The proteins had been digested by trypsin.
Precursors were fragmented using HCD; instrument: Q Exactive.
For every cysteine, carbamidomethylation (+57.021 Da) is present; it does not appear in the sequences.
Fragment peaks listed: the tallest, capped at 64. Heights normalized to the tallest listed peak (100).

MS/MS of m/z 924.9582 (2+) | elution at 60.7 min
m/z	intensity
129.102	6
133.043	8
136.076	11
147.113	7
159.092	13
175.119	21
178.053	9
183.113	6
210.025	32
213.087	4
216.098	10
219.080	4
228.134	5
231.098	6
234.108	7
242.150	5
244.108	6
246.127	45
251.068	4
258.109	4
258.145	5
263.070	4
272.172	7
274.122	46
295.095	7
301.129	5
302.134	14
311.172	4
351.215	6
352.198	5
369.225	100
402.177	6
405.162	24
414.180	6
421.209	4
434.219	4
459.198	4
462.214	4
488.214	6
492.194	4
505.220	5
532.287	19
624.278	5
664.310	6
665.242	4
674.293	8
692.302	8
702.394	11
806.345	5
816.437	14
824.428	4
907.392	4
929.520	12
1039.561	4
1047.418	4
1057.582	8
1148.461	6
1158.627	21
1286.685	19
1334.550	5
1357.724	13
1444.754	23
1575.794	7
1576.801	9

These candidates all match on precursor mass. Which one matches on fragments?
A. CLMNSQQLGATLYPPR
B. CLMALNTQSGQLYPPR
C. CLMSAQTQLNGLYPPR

Option C, CLMSAQTQLNGLYPPR. Matches (b and y ions) = 8 for A, 8 for B and 16 for C.

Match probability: 0.99
Annotation: y1 175.119; y2 272.172; y3 369.225; y4 532.287; y6 702.394; y7 816.437; y8 929.520; y9 1057.582; y10 1158.627; y11 1286.685; y12 1357.724; y13 1444.754; y14 1575.794; b2 274.122; b3 405.162; b4 492.194; y3-H2O 351.215; y3-NH3 352.198; a1 133.043; a2 246.127; internal MS 219.080; internal LN 228.134; internal QL 242.150; imm. Y 136.076; y14 M+1 1576.801